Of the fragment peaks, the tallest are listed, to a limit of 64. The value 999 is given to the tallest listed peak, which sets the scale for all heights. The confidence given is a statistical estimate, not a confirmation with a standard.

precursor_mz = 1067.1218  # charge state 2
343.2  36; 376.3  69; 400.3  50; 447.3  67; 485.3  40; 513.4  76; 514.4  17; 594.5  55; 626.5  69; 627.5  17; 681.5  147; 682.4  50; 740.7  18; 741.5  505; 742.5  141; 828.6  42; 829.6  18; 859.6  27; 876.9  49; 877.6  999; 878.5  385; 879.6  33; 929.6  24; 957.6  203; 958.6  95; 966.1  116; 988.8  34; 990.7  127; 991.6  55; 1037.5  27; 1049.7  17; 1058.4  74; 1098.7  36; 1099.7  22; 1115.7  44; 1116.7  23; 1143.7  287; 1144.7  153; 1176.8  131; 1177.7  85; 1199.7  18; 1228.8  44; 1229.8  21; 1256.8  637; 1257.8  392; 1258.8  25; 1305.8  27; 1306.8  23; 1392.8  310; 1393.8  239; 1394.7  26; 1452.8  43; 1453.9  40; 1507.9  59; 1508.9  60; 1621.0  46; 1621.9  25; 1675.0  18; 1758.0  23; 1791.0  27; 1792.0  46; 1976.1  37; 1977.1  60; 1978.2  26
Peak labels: 376.3: y1, 447.3: y2, 594.5: y3, 681.5: y4, 877.6: y6, 990.7: y7, 1176.8: y8, 1305.8: y9, 1392.8: y10, 1507.9: y11, 1621.0: y12, 1791.0: y14, 343.2: b1, 400.3: b2, 513.4: b3, 626.5: b4, 741.5: b5, 828.6: b6, 957.6: b7, 1143.7: b8, 1256.8: b9, 1452.8: b11, 1758.0: b14, 859.6: y6-H2O, 485.3: a3, 929.6: a7, 1115.7: a8, 1228.8: a9, 1058.4: precursor-H2O²⁺, 514.4: b3 isotope, 627.5: b4 isotope, 682.4: y4 isotope, 742.5: b5 isotope, 829.6: b6 isotope, 878.5: y6 isotope, 958.6: b7 isotope, 991.6: y7 isotope, 1144.7: b8 isotope, 1177.7: y8 isotope, 1257.8: b9 isotope, 1306.8: y9 isotope, 1393.8: y10 isotope, 1453.9: b11 isotope, 1508.9: y11 isotope, 1621.9: y12 isotope
Possible sequences:
1) (tmt)-IGLLDSEWIPVSFAK(tmt) (prob. 0.99)
Modified residues: a TMT 6/10/11-plex tag on the N-terminus and a TMT 6/10/11-plex tag on K15; Elemental formula: C96[13C]8H163N19[15N]2O26; Theoretical neutral mass: 2132.2287 Da; Intensity explained: 90%; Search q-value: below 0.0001; Protein match: Amphoterin-induced protein 2 (AMIGO2, Q86SJ2); Protein positions: 80-94; Taxon: Homo sapiens; Order not shown by the fragments: P10-V11

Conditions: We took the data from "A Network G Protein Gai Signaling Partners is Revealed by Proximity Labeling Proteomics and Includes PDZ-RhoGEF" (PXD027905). The biological source of the sample is Homo sapiens. Digested with trypsin. MS/MS on Orbitrap Fusion, fragmentation by CID. Fragment masses are of low resolution, good to about 0.5 m/z.